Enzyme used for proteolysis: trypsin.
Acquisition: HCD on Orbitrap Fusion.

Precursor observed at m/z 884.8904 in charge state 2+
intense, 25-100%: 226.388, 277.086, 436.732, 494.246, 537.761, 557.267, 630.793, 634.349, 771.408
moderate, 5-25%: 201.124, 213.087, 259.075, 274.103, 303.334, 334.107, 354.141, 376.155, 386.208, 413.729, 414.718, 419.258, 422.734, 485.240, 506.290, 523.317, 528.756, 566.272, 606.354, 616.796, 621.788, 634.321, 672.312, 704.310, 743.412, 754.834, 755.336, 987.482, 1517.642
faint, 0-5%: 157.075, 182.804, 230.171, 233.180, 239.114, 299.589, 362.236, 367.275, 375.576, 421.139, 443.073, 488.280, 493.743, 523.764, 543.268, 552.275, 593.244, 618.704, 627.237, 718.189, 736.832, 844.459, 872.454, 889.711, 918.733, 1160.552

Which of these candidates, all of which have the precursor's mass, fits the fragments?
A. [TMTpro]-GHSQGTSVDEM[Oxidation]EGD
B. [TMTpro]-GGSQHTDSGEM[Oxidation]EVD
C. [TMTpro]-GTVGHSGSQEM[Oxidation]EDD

Answer: B ([TMTpro]-GGSQHTDSGEM[Oxidation]EVD). Matched fragment ions of the b and y series: 3 for A, 12 for B and 1 for C.

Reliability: very strong, 99%
Matched peaks: 239.114: int HT, 259.075: int EM[Oxidation]-H2O, 274.103: int SGE, 277.086: int EM[Oxidation], 334.107: int GEM[Oxidation], 354.141: int HTD, 362.236: b1, 376.155: int M[Oxidation]EV, 419.258: b2, 421.139: int SGEM[Oxidation], 485.240: b7-H2O++, 488.280: b3-H2O, 494.246: b7++, 506.290: b3, 528.756: b8-H2O++, 537.761: b8++, 557.267: b9-H2O++, 566.272: b9++, 606.354: a4, 621.788: b10-H2O++, 630.793: b10++, 634.349: b4, 704.310: b11++, 743.412: a5, 771.408: b5, 844.459: a6, 872.454: b6, 987.482: b7